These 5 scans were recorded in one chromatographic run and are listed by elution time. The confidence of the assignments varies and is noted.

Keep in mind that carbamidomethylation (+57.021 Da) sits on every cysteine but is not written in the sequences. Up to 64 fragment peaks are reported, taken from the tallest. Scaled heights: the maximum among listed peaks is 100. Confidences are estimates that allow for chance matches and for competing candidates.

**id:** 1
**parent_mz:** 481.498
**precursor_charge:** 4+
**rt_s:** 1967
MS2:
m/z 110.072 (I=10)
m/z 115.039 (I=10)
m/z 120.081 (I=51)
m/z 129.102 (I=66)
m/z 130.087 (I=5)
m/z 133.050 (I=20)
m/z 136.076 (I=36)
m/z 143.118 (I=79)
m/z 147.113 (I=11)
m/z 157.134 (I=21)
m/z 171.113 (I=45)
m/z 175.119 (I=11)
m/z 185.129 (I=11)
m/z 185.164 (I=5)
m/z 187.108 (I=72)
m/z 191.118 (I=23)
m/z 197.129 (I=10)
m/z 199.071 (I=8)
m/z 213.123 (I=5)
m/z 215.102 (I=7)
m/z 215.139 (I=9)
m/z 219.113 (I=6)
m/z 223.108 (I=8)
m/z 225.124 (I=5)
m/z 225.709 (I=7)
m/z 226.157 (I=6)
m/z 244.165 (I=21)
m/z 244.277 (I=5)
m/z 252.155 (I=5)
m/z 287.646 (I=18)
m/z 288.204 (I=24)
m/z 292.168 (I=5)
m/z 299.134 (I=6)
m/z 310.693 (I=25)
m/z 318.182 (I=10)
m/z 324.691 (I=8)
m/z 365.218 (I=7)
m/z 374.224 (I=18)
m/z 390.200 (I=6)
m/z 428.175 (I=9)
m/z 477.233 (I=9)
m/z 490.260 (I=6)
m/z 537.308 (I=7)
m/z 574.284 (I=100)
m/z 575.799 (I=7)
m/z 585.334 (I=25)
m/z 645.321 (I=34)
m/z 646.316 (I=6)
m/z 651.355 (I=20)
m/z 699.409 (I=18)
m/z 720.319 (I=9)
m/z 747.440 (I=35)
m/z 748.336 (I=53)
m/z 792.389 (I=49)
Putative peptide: not identified
Precursor neutral mass: 1921.963 Da

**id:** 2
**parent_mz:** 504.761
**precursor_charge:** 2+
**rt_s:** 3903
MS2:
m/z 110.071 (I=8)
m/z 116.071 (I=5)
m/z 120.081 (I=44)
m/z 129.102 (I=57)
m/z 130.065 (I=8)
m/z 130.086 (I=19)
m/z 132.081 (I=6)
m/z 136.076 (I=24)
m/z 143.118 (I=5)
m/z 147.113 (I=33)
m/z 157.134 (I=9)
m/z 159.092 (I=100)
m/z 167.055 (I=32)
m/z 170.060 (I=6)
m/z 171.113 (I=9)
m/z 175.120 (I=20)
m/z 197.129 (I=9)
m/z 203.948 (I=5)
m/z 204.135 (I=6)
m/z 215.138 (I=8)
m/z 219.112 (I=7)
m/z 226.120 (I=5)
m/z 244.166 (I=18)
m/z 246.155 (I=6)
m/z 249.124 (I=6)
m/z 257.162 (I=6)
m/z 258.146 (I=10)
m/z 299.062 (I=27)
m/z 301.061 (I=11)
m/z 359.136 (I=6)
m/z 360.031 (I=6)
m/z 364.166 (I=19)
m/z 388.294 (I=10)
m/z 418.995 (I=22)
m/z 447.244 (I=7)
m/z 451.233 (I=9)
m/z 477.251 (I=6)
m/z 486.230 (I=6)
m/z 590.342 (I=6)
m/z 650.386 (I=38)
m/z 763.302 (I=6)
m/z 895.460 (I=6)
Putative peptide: no confident match
Precursor neutral mass: 1007.507 Da

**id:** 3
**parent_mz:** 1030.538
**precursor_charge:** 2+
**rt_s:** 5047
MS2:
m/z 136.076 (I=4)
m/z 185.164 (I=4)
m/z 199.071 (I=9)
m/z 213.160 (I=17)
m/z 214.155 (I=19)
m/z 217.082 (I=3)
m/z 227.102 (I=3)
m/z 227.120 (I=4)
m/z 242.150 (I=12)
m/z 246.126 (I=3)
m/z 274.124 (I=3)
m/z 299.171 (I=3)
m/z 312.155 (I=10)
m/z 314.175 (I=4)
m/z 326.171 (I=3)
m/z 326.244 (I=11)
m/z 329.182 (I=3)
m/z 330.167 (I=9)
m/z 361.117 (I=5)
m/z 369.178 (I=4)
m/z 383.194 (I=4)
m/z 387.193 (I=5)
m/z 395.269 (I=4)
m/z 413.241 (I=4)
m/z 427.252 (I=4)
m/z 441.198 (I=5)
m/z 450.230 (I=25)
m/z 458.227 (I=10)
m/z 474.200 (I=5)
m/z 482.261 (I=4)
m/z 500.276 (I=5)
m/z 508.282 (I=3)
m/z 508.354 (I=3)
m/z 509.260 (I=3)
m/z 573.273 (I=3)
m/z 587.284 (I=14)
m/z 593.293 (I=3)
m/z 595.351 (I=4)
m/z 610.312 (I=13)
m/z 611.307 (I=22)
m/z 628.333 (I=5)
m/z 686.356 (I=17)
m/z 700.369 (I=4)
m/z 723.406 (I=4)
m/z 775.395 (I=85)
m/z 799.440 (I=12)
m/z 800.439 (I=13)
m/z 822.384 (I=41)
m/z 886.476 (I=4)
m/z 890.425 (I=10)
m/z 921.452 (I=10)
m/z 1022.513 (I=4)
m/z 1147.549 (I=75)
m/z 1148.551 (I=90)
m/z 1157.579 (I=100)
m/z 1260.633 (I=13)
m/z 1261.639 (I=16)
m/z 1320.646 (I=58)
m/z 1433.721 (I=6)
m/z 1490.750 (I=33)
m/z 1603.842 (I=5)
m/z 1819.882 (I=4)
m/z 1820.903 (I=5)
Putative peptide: VIIAECLLPEVPDTSSSTK with an M+1 precursor
Probability correct: 90%
Bonds covered: 8 of 18 | Precursor neutral mass: 2059.061 Da (M+1 peak) | Residues whose order the peaks leave open: V1-I2, A4-C6, P9-E10, P12-T14, S15-K19
Annotation: {"185.164": "a(2)", "213.160": "b(2)", "312.155": "internal-VPD", "326.171": "internal-PEV", "326.244": "b(3)", "361.117": "internal-AEC", "441.198": "internal-EVPD", "474.200": "internal-IAEC", "509.260": "y(5)", "686.356": "b(6)", "799.440": "b(7)", "800.439": "b(7) isotope", "822.384": "y(8)", "921.452": "y(9)", "1147.549": "y(11)", "1148.551": "y(11) isotope", "1260.633": "y(12)", "1261.639": "y(12) isotope"}

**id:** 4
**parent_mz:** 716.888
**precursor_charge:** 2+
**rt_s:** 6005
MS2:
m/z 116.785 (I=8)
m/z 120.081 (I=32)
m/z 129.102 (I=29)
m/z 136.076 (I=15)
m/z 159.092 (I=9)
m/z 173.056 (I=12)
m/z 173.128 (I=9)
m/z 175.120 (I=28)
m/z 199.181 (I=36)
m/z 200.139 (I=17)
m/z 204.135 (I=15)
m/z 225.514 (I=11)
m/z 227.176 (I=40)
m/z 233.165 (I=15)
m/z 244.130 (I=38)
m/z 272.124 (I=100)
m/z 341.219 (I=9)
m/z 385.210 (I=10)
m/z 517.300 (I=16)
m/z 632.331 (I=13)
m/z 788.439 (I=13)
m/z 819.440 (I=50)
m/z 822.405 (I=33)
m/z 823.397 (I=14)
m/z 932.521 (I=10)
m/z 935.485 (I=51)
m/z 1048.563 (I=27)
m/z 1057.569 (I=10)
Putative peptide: unassigned
Precursor neutral mass: 1431.761 Da

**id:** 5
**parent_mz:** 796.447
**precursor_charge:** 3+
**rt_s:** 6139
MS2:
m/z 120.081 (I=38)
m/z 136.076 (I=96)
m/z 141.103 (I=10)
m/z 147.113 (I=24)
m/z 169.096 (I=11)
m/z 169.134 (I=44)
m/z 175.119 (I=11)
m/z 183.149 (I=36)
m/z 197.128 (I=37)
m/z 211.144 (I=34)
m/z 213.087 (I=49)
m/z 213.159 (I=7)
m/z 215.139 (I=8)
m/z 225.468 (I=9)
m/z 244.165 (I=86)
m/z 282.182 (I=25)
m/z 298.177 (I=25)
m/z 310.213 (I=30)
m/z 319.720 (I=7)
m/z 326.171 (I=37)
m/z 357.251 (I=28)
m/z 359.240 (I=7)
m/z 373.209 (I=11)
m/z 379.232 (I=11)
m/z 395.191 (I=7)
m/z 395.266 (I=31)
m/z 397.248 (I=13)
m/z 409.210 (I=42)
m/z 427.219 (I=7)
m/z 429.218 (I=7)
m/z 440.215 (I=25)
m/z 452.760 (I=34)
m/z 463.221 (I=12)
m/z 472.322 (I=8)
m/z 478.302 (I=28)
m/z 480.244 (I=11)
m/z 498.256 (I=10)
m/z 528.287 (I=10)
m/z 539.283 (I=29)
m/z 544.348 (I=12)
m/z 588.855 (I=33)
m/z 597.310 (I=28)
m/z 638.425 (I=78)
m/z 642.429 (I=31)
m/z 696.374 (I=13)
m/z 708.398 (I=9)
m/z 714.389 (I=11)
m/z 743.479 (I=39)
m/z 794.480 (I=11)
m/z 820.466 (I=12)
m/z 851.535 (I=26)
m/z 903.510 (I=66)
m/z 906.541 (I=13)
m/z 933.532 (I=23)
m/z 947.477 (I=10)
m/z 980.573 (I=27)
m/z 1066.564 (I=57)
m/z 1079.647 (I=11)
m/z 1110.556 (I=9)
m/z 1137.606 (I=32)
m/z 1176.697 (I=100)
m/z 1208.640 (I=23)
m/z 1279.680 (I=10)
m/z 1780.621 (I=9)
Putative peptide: MSPIVSVPDITAPVENVPAILPK
Probability correct: 99%
Bonds covered: 11 of 22 | Precursor neutral mass: 2386.319 Da | Residues whose order the peaks leave open: M1-I4, S6-V7, P8-A12, N16-V17, P18-I20
Annotation: {"147.113": "y(1)", "244.165": "y(2)", "282.182": "internal-PAI", "298.177": "internal-SPI", "310.213": "internal-PIV", "319.720": "y(6)^2", "326.171": "internal-PDI", "357.251": "y(3)", "395.266": "internal-PAIL", "397.248": "internal-SPIV", "427.219": "internal-PDIT", "429.218": "b(4)", "440.215": "internal-PVEN", "498.256": "internal-PDITA", "528.287": "b(5)", "539.283": "internal-PVENV", "588.855": "y(11)^2", "597.310": "b(6)-H2O", "638.425": "y(6)", "696.374": "b(7)-H2O", "714.389": "b(7)", "851.535": "y(8)", "980.573": "y(9)", "1079.647": "y(10)", "1176.697": "y(11)"}
Further peaks fit a co-eluting peptide: YGLEVGLTNYAAAYCTGLLLAR/3 at m/z 797.08, with y(1) 175.119, y(3) 359.240, b(4) 463.221, y(4) 472.322, y(6) 642.429, y(7) 743.479, y(8) 903.510, b(10) 1110.556, y(10) 1137.606, y(11) 1208.640, y(12) 1279.680

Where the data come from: The biological material was derived from Solanum lycopersicum. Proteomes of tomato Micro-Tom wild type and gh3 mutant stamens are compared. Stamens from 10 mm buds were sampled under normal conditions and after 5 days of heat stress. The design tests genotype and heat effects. Recorded for this sample: strain: Micro-Tom; material: stamens from 10 mm floral buds. Protease: trypsin. Instrument used: Q Exactive.